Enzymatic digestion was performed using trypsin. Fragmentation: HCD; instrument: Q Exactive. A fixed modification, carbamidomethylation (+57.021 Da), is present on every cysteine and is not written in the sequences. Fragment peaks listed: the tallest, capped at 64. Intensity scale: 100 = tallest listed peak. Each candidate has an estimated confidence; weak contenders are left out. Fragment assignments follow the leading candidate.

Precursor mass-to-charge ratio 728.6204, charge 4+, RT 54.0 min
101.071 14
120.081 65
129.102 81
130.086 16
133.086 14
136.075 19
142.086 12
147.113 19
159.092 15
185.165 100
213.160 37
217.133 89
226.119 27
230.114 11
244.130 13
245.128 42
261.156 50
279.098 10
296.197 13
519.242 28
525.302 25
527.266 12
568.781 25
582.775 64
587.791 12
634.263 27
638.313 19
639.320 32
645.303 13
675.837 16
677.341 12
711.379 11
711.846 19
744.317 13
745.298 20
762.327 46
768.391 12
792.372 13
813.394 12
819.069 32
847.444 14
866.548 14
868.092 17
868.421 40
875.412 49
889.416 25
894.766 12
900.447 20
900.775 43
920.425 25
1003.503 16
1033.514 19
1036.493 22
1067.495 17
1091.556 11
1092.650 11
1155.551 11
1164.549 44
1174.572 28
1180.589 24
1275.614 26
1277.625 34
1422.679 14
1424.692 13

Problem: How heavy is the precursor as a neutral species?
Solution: Result 2910.452 Da; calc: (m/z − 1.00728) × 4.

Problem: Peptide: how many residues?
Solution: Peptide length = 24 residues.

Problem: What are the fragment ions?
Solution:
m/z 147.113: y1
m/z 261.156: y2
m/z 519.242: y4
m/z 634.263: y5
m/z 762.327: y6
m/z 875.412: y7
m/z 1003.503: y8
m/z 1174.572: y10
m/z 587.791: y10^2
m/z 1275.614: y11
m/z 638.313: y11^2
m/z 1422.679: y12
m/z 711.846: y12^2
m/z 768.391: y13^2
m/z 819.069: y20^3
m/z 868.092: y21^3
m/z 900.447: y22^3
m/z 213.160: b2
m/z 129.102: y1-H2O
m/z 130.086: y1-NH3
m/z 244.130: y2-NH3
m/z 744.317: y6-H2O
m/z 745.298: y6-NH3
m/z 185.165: a2
m/z 217.133: int. PF-CO
m/z 245.128: int. PF
m/z 677.341: int. PFFER
m/z 101.071: imm Q
m/z 120.081: imm F
m/z 868.421: y21^3 isotope
m/z 900.775: y22^3 isotope

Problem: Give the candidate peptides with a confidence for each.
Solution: VLPFFERPDFQLFTGNKIQDEENK
Certainty: 99%

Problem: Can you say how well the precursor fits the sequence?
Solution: That is an error of -0.9 ppm, since the calculated m/z is 728.6211.

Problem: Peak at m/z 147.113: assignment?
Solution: The m/z 147.113 peak is y1, meaning the last residue (K), charge 1+.

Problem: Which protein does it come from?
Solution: ERO1-like protein alpha (ERO1A, Q96HE7), residues 318 to 341.

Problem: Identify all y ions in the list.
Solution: y1, y2, y4, y5, y6, y7, y8, y10, y11, y12, y13, y20, y21 and y22.